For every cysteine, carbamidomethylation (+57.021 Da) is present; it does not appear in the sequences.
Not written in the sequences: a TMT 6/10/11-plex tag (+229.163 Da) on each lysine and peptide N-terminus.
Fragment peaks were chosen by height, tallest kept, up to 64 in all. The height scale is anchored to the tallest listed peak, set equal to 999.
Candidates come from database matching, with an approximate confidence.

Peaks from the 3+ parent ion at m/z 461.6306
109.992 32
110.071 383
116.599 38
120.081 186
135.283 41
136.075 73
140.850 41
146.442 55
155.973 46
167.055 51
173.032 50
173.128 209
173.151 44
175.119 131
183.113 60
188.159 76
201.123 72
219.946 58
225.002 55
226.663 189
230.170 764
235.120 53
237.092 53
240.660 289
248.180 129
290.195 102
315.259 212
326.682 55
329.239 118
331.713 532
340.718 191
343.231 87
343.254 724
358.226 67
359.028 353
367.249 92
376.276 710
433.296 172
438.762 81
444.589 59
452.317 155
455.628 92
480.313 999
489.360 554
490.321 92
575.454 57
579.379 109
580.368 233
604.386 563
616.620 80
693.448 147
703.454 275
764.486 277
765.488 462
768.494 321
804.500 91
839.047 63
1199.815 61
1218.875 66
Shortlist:
1. IHVTVDLK: 0.99
Share of listed intensity explained: 63% | Source protein: GDP-mannose 4,6-dehydratase (GMDS, A0ABI7ZR90) | Protein positions: 300-307 | Observed mass: 1381.870 Da
Assignments: 110.071 -> imm. H; 173.128 -> int(VT-28); 183.113 -> int(VT-18); 201.123 -> int(VT); 230.170 -> cleaved tag; 240.660 -> b2^2+; 290.195 -> b3^2+; 315.259 -> a1; 331.713 -> b4-18^2+; 340.718 -> b4^2+; 343.254 -> b1; 376.276 -> y1; 438.762 -> b6-18^2+; 452.317 -> a2; 455.628 -> parent-18^3+; 480.313 -> b2; 489.360 -> y2; 579.379 -> b3; 604.386 -> y3; 703.454 -> y4; 804.500 -> y5

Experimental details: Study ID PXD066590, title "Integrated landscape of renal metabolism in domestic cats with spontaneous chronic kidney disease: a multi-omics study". The sample derives from Felis catus. The study profiles metabolic reprogramming in the kidneys of domestic cats with spontaneous chronic kidney disease, comparing healthy controls, early-stage (IRIS 1/2) and late-stage (IRIS 3/4) CKD. Renal cortex and medulla proteomes were measured with TMT 6-plex multiplexing, with pooled reference channels in every set, alongside serum metabolomics and tissue RNA-seq. Recorded for this sample: material: kidney medulla. The peptides come from proteins digested with trypsin. Spectrometer: Orbitrap Fusion Lumos.